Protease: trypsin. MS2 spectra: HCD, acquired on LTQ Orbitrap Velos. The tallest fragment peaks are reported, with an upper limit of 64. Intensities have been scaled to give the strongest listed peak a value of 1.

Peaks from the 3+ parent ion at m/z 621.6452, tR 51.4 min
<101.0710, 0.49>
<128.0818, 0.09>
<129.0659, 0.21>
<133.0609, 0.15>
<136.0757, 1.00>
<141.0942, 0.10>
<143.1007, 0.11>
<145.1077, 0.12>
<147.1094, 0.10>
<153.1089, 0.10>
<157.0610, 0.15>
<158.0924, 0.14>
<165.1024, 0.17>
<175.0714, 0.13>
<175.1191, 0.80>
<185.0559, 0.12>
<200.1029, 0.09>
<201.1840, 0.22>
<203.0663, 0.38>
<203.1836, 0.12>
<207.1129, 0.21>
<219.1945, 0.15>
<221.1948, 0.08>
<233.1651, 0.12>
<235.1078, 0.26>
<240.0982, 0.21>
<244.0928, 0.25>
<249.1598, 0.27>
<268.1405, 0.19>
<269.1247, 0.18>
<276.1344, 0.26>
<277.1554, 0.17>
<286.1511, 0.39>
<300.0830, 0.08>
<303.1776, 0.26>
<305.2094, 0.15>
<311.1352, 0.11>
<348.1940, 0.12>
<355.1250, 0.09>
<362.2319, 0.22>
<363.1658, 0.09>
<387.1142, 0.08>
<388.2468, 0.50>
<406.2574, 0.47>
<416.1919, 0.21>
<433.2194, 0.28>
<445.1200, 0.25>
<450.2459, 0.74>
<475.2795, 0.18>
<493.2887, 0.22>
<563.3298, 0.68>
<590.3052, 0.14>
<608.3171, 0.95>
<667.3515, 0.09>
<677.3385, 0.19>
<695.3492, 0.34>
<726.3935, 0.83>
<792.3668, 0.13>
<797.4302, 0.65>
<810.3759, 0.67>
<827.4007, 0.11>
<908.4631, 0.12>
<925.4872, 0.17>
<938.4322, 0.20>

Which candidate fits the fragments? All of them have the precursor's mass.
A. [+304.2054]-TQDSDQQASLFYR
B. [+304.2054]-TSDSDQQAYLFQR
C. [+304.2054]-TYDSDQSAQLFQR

Select B ([+304.2054]-TSDSDQQAYLFQR).

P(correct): 99%
Identified fragments:
| m/z | ion |
|---|---|
| 101.07 | immonium Q |
| 136.08 | immonium Y |
| 158.09 | y1-NH3 |
| 175.07 | int(SD-CO) |
| 175.12 | y1 |
| 185.06 | int(SD-H2O) |
| 200.10 | int(QA) |
| 203.07 | int(SD) |
| 207.11 | int(AY-CO) |
| 235.11 | int(AY) |
| 244.09 | int(DQ) |
| 249.16 | int(YL-CO) |
| 276.13 | int(FQ) |
| 277.16 | int(YL) |
| 286.15 | y2-NH3 |
| 303.18 | y2 |
| 305.21 | whole tag |
| 348.19 | int(AYL) |
| 363.17 | int(QAY) |
| 406.26 | b1 |
| 433.22 | y3-NH3 |
| 450.25 | y3 |
| 475.28 | b2-H2O |
| 493.29 | b2 |
| 563.33 | y4 |
| 590.31 | b3-H2O |
| 608.32 | b3 |
| 667.35 | a4 |
| 677.34 | b4-H2O |
| 695.35 | b4 |
| 726.39 | y5 |
| 792.37 | b5-H2O |
| 797.43 | y6 |
| 810.38 | b5 |
| 908.46 | y7-NH3 |
| 925.49 | y7 |
| 938.43 | b6 |